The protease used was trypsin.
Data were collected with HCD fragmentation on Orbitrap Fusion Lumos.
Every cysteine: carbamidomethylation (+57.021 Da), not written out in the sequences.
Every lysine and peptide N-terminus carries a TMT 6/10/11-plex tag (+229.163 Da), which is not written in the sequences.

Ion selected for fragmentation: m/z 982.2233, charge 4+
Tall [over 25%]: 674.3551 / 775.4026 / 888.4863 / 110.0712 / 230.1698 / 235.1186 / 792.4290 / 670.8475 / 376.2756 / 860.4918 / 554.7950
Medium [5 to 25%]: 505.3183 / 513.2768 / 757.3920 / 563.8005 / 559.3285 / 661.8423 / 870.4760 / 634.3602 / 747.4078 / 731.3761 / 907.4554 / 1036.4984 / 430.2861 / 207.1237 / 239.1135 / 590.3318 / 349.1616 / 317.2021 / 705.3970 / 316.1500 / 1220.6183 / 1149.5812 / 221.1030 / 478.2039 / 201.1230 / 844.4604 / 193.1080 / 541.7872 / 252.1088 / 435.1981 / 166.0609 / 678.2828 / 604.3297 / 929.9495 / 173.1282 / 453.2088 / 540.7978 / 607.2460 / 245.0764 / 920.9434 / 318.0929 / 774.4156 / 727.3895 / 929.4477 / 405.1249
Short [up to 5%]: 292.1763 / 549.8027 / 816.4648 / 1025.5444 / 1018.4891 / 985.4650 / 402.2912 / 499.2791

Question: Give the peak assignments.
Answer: 376.2756 -> y1 +K; 505.3183 -> y2 +E; 634.3602 -> y3 +E; 705.3970 -> y4 +A; 792.4290 -> y5 +S; 907.4554 -> y6 +D; 1036.4984 -> y7 +E; 1149.5812 -> y8 +L; 1220.6183 -> y9 +A; 317.2021 -> b1 +S; 430.2861 -> b2 +L; 559.3285 -> b3 +E; 674.3551 -> b4 +D; 775.4026 -> b5 +T; 888.4863 -> b6 +L; 1025.5444 -> b7 +H; 513.2768 -> b7(2+); 563.8005 -> b8(2+) +T; 670.8475 -> b10(2+) +VD; 727.3895 -> b11(2+) +L; 929.4477 -> b15(2+); 774.4156 -> y5-18; 1018.4891 -> y7-18; 757.3920 -> b5-18; 870.4760 -> b6-18; 554.7950 -> b8-18(2+); 604.3297 -> b9-18(2+); 661.8423 -> b10-18(2+); 402.2912 -> a2; 747.4078 -> a5; 860.4918 -> a6; 173.1282 -> int TV-28; 201.1230 -> int TV; 207.1237 -> int PH-28; 221.1030 -> int HT-18; 235.1186 -> int PH; 239.1135 -> int HT; 245.0764 -> int ED; 252.1088 -> int HN; 316.1500 -> int TVD; 318.0929 -> int SDD; 349.1616 -> int PHN; 405.1249 -> int SSDD; 453.2088 -> int HTVD; 478.2039 -> int PHNE; 607.2460 -> int PHNEE; 678.2828 -> int PHNEEA; 110.0712 -> immonium H; 230.1698 -> cleaved tag; 929.9495 -> b15(2+) isotope

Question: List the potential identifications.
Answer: SLEDTLHTVDLSSDDELPHNEEALEDSAEEK
Est. probability: 0.99

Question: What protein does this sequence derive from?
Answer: Serum deprivation-response protein (A0A8D0IRC1), residues 192 to 222 (not unique: other genes encoding it, 2).

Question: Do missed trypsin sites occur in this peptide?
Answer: None were missed.